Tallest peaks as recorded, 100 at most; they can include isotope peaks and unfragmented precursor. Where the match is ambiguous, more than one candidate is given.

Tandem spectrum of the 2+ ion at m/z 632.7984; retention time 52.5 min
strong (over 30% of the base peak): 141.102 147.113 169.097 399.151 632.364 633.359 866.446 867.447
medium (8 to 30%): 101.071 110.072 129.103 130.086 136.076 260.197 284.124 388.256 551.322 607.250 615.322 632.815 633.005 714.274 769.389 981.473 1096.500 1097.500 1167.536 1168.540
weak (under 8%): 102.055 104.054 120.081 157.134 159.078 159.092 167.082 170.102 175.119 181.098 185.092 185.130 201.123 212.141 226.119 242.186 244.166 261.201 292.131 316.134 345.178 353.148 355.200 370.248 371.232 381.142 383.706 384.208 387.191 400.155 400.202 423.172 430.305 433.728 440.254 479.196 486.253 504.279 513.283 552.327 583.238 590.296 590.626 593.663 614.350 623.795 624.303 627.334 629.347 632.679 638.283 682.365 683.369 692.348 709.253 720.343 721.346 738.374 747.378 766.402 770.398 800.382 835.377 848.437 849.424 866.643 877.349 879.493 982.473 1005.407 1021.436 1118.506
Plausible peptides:
#1 PADDPSMYQLK	high, 99%
Modifications: none; Elemental formula: C55H85N13O19S; Calculated mass: 1263.5805 Da; Precursor mass error: +1.3 ppm; Intensity explained: 66%; Bonds covered: 10 of 10; From protein: Talin-2 (Tln2, Q71LX4); Location: 2017-2027; Protein's organism: Mus musculus; Measured neutral mass: 1263.582 Da; Residues the ladder does not order: none
Fragment assignments: Imm-Q at 101.071, Imm-M at 104.054, y1-H2O at 129.103, y1-NH3 at 130.086, Imm-Y at 136.076, a2 at 141.102, y1 at 147.113, int(PS-H2O) at 167.082, b2 at 169.097, b2 isotope at 170.102, int(PS) at 185.092, y2-H2O at 242.186, y2 at 260.197, y2 isotope at 261.201, b3 at 284.124, int(YQ) at 292.131, int(PSM) at 316.134, y3-H2O at 370.248, y3-NH3 at 371.232, b4-H2O at 381.142, y3 at 388.256, b4 at 399.151, b4 isotope at 400.155, int(MYQ) at 423.172, y7++ at 433.728, int(PSMY) at 479.196, y4 at 551.322, y4 isotope at 552.327, b6 at 583.238, precursor-H2O++ at 623.795, y5 at 682.365, y5 isotope at 683.369, b7 at 714.274, int(PSMYQL) at 720.343, int(PSMYQL) isotope at 721.346, y6 at 769.389, y6 isotope at 770.398, y7-H2O at 848.437, y7-NH3 at 849.424, y7 at 866.446, y7 isotope at 867.447, b8 at 877.349, y8 at 981.473, y8 isotope at 982.473, b9 at 1005.407, y9 at 1096.500, y9 isotope at 1097.500, y10 at 1167.536, y10 isotope at 1168.540

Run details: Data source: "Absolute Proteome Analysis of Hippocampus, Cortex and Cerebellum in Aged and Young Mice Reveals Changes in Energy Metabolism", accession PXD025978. The sample derives from Mus musculus. Experimental condition: strain: C57BL/10J; extract: SDS lysate, MED FASP LysC and trypsin digest. The proteins had been digested by trypsin. Mass spectrometer Q Exactive HF, fragmentation HCD.